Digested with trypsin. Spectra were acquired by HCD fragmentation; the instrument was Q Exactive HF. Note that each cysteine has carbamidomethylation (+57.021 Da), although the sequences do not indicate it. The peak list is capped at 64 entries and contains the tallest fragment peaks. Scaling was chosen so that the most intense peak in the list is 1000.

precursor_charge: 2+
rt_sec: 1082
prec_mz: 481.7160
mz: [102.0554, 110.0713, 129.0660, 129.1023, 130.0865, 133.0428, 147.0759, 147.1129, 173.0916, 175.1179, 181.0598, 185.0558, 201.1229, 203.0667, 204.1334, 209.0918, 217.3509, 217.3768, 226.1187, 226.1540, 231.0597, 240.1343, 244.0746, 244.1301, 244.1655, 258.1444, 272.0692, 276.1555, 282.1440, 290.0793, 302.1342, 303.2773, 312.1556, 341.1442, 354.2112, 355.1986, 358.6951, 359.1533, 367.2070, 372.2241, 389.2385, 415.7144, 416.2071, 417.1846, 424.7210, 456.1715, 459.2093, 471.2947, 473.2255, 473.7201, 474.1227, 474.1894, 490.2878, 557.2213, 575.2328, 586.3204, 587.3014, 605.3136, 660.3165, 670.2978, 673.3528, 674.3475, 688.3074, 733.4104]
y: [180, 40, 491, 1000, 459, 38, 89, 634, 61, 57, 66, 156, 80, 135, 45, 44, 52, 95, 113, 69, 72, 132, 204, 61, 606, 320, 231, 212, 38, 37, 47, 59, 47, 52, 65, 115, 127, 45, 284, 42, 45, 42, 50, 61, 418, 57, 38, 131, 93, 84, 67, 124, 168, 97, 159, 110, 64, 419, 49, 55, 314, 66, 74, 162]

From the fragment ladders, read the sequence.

Since the precursor at m/z 481.7160 has charge 2+, its neutral mass is 961.417 Da.

Reading from the C-terminal end, the y series starts at water plus a proton (19.018):
y1 147.1129: +128.0951 = K
y2 244.1655: +97.0526 = P
y3 372.2241: +128.0586 = Q
y4 471.2947: +99.0706 = V
y5 586.3204: +115.0257 = D
y6 673.3528: +87.0324 = S
What remains between the final y ion and the whole peptide (MH+)? 289.07 = a gap that could be C(+57.02) + E

From these steps alone: (289.07 Da)SDVQPK.

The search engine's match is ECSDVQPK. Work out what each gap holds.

289.07 Da is EC(cam), whose residues add up to 289.073.
The whole peptide comes to 961.417 Da, against 961.417 measured.

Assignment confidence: 99%
Identified fragments: 102.0554 a1, 129.1023 y1-H2O, 130.0865 y1-NH3, 133.0428 imm. C(cam), 147.1129 y1, 226.1540 y2-H2O, 244.1655 y2, 272.0692 b2-H2O, 290.0793 b2, 302.1342 int(SDV), 354.2112 y3-H2O, 355.1986 y3-NH3, 372.2241 y3, 471.2947 y4, 586.3204 y5, 673.3528 y6